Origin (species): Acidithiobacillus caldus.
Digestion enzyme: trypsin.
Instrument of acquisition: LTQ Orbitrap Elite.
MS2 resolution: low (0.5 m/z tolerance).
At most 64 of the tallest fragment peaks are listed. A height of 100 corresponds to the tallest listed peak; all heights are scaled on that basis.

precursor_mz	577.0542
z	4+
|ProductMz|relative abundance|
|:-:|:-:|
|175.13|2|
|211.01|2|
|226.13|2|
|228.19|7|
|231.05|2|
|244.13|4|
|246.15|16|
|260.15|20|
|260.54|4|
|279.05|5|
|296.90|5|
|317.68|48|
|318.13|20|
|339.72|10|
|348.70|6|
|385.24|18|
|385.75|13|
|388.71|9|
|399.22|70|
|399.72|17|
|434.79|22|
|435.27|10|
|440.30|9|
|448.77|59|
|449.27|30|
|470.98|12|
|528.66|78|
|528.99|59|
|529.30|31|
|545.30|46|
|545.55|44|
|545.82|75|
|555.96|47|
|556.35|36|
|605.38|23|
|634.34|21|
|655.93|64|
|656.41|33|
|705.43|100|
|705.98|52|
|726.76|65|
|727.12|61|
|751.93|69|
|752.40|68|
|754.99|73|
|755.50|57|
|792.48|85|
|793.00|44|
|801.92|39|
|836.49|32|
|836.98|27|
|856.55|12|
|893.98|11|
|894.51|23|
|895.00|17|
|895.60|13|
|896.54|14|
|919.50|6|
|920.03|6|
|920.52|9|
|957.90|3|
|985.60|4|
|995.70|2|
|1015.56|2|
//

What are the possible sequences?
ARPGHDYVVTGYRDHIHAIK
Confidence: very high

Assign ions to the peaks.
211.01  b2-NH3
228.19  b2
260.15  y2
317.68  b6²⁺
399.22  b7²⁺
448.77  b8²⁺
470.98  y12³⁺
605.38  y10²⁺
634.34  b6
655.93  y11²⁺
705.43  y12²⁺
754.99  y13²⁺
836.49  y14²⁺
893.98  y15²⁺
896.54  b8
919.50  b16²⁺
995.70  b9

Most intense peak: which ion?
Ion: y12²⁺. m/z: 705.43. Corresponds to the last 12 residues (VTGYRDHIHAIK), charge 2+.